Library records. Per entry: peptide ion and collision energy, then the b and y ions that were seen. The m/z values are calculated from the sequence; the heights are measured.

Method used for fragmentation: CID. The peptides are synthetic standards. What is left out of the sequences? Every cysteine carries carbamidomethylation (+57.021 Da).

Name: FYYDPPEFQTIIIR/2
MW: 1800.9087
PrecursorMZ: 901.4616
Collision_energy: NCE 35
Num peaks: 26
311.139 7 b(2)
401.287 6 y(3)
474.202 5 b(3)
514.371 2 y(4)
558.824 6 y(9)²⁺
589.229 20 b(4)
607.351 100 y(10)²⁺
615.419 6 y(5)
664.864 5 y(11)²⁺
686.282 6 b(5)
743.477 4 y(6)
746.396 14 y(12)²⁺
783.335 3 b(6)
827.927 7 y(13)²⁺
890.546 6 y(7)
912.377 3 b(7)
1019.588 3 y(8)
1059.446 3 b(8)
1116.641 30 y(9)
1187.504 4 b(9)
1213.694 79 y(10)
1328.721 14 y(11)
1401.636 5 b(11)
1491.784 8 y(12)
1514.720 3 b(12)
1627.804 5 b(13)

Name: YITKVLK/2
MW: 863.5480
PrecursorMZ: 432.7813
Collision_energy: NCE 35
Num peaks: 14
147.113 12 y(1)
244.184 1 y(4)²⁺
260.197 7 y(2)
277.155 17 b(2)
294.708 1 y(5)²⁺
351.250 3 y(6)²⁺
359.265 8 y(3)
378.202 2 b(3)
487.360 4 y(4)
506.297 1 b(4)
588.408 100 y(5)
605.366 4 b(5)
701.492 8 y(6)
718.450 18 b(6)

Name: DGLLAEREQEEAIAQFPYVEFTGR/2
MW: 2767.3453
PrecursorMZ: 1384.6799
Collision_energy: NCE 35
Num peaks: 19
480.257 29 y(4)
884.447 14 b(8)
968.484 86 y(8)
1085.532 71 y(18)²⁺
1115.552 57 y(9)
1141.548 57 b(10)
1185.572 14 y(20)²⁺
1243.611 29 y(10)
1270.591 43 b(11)
1298.656 29 y(22)²⁺
1314.648 71 y(11)
1427.732 29 y(12)
1454.712 29 b(13)
1498.769 100 y(13)
1525.749 14 b(14)
1627.812 57 y(14)
1653.808 29 b(15)
1756.854 14 y(15)
1800.876 29 b(16)

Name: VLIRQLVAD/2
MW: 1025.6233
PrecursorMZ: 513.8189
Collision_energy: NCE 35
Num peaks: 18
205.082 35 y(2)
213.160 6 b(2)
304.150 10 y(3)
305.705 1 b(5)²⁺
326.244 1 b(3)
362.247 5 b(6)²⁺
407.743 2 y(7)²⁺
411.782 24 b(7)²⁺
417.234 1 y(4)
447.300 92 b(8)²⁺
482.345 5 b(4)
545.293 2 y(5)
610.404 4 b(5)
701.394 4 y(6)
723.488 31 b(6)
814.478 22 y(7)
822.556 100 b(7)
893.593 6 b(8)

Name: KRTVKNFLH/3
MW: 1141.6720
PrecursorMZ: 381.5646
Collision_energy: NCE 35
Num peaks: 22
143.105 3 b(2)²⁺
156.077 100 y(1)
208.618 3 y(3)²⁺
243.163 2 b(4)²⁺
265.640 6 y(4)²⁺
269.161 9 y(2)
285.203 5 b(2)
307.211 30 b(5)²⁺
329.687 6 y(5)²⁺
364.232 20 b(6)²⁺
386.251 1 b(3)
416.229 16 y(3)
429.745 10 y(7)²⁺
437.767 12 b(7)²⁺
485.319 24 b(4)
494.309 89 b(8)²⁺
507.796 10 y(8)²⁺
530.272 36 y(4)
613.414 7 b(5)
658.367 4 y(5)
727.457 2 b(6)
874.526 1 b(7)

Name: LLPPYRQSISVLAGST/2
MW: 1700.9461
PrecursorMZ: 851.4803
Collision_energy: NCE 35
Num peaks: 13
448.240 2 y(5)
627.864 3 b(11)²⁺
634.341 2 y(7)
684.406 3 b(12)²⁺
719.924 14 b(13)²⁺
738.396 100 y(14)²⁺
748.435 9 b(14)²⁺
791.951 9 b(15)²⁺
1068.620 6 b(9)
1155.652 1 b(10)
1254.720 7 b(11)
1367.805 3 b(12)
1475.785 2 y(14)

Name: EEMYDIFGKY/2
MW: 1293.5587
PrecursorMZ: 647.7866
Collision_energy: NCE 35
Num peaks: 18
259.092 5 b(2)
310.176 6 y(2)
367.198 35 y(3)
371.692 22 y(6)²⁺
390.133 2 b(3)
514.266 100 y(4)
518.744 6 y(8)²⁺
553.196 2 b(4)
557.250 7 b(9)²⁺
627.350 16 y(5)
668.223 2 b(5)
742.377 31 y(6)
781.307 8 b(6)
905.440 15 y(7)
928.376 7 b(7)
985.397 3 b(8)
1036.481 10 y(8)
1113.492 9 b(9)

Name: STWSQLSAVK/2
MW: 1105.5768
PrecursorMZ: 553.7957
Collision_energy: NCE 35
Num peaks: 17
189.087 4 b(2)
246.181 4 y(2)
317.218 4 y(3)
375.166 5 b(3)
404.250 12 y(4)
459.756 100 y(8)²⁺
462.198 6 b(4)
510.280 6 y(9)²⁺
517.334 16 y(5)
590.257 3 b(5)
645.393 18 y(6)
703.341 5 b(6)
732.425 30 y(7)
790.373 3 b(7)
861.410 3 b(8)
918.504 28 y(8)
960.479 13 b(9)

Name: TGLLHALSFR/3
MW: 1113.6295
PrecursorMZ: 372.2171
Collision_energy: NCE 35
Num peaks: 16
159.076 14 b(2)
261.655 8 y(4)²⁺
272.160 6 b(3)
297.174 6 y(5)²⁺
322.187 3 y(2)
353.716 15 b(7)²⁺
365.703 14 y(6)²⁺
385.245 1 b(4)
397.232 2 b(8)²⁺
409.219 16 y(3)
422.245 72 y(7)²⁺
478.787 76 y(8)²⁺
507.298 100 y(9)²⁺
522.303 10 y(4)
593.341 12 y(5)
730.399 1 y(6)

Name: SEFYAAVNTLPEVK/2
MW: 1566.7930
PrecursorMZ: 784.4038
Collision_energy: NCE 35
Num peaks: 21
246.181 5 y(2)
364.150 3 b(3)
472.277 100 y(4)
527.214 2 b(4)
585.361 11 y(5)
598.251 5 b(5)
669.288 8 b(6)
676.366 6 y(12)²⁺
686.408 6 y(6)
740.888 2 y(13)²⁺
768.356 12 b(7)
800.451 23 y(7)
882.399 5 b(8)
899.520 16 y(8)
970.557 15 y(9)
983.447 9 b(9)
1041.594 10 y(10)
1096.531 62 b(10)
1204.657 4 y(11)
1322.626 1 b(12)
1421.695 6 b(13)

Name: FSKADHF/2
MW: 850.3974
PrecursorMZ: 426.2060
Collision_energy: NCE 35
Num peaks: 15
166.086 32 y(1)
217.624 1 b(4)²⁺
235.108 12 b(2)
303.145 8 y(2)
309.156 13 y(5)²⁺
343.666 61 b(6)²⁺
352.672 63 y(6)²⁺
363.203 3 b(3)
418.172 100 y(3)
434.240 3 b(4)
489.209 19 y(4)
549.267 5 b(5)
617.304 20 y(5)
686.326 24 b(6)
704.336 15 y(6)

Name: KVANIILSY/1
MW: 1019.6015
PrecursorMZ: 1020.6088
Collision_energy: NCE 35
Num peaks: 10
299.208 5 b(3)
382.197 1 y(3)
413.251 3 b(4)
495.281 2 y(4)
526.335 25 b(5)
639.419 55 b(6)
722.408 1 y(6)
752.503 100 b(7)
793.445 3 y(7)
839.535 83 b(8)